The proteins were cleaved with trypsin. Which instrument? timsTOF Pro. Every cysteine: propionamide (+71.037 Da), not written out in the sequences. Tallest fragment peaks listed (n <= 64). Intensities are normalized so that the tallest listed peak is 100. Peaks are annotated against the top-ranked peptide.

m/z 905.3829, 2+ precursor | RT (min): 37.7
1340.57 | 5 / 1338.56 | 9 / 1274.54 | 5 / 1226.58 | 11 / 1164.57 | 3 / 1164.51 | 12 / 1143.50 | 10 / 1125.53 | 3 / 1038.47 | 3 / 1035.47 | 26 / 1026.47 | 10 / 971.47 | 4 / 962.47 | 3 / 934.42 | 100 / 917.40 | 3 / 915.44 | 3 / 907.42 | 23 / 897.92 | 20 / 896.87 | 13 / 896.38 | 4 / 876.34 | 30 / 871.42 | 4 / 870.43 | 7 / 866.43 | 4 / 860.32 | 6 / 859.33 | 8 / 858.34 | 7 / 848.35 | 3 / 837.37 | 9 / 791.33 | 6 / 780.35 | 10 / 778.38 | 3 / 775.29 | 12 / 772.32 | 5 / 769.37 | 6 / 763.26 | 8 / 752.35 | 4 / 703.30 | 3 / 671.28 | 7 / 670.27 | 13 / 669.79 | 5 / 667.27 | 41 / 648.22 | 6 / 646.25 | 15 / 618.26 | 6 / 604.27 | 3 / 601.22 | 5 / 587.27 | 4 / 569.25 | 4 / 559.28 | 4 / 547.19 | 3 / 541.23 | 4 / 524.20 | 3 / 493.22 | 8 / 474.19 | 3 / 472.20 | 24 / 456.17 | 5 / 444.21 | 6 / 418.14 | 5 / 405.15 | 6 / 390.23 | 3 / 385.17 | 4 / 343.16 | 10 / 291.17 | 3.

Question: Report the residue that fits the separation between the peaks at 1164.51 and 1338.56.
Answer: The peaks are 174.05 apart, matching cysteine (C) with propionamide with residue mass 174.05.

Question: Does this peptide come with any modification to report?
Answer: Yes (oxidation on M12).

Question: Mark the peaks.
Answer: 493.22 is y4, 667.27 is y5 +C, 780.35 is y6 +I, 837.37 is y7 +G, 934.42 is y8 +P, 1035.47 is y9 +T, 1164.51 is y10 +E, 1338.56 is y11 +C, 669.79 is y11^2, 791.33 is y13^2 +NE, 343.16 is b3 +DIN, 472.20 is b4 +E, 646.25 is b5 +C, 775.29 is b6 +E, 876.34 is b7 +T, 1143.50 is b10 +PGI, 870.43 is y8-CH4SO, 917.40 is y8-NH3, 971.47 is y9-CH4SO, 858.34 is b7-H2O, 859.33 is b7-NH3, 444.21 is a4, 618.26 is a5, 848.35 is a7, 896.38 is precursor-H2O^2, 896.87 is precursor-NH3^2, 385.17 is internal ETPG, 405.15 is internal CET, 418.14 is internal NEC, 703.30 is internal PGICM[+15.9949]N

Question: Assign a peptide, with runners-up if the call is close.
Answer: DINECETPGICM[+15.9949]NGR
Probability correct: 99%

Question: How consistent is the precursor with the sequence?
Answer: Against the calculated m/z of 905.3819, the error is +1.2 ppm.

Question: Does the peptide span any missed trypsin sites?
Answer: Missed sites: 0.

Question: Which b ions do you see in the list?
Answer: b3, b4, b5, b6, b7 and b10.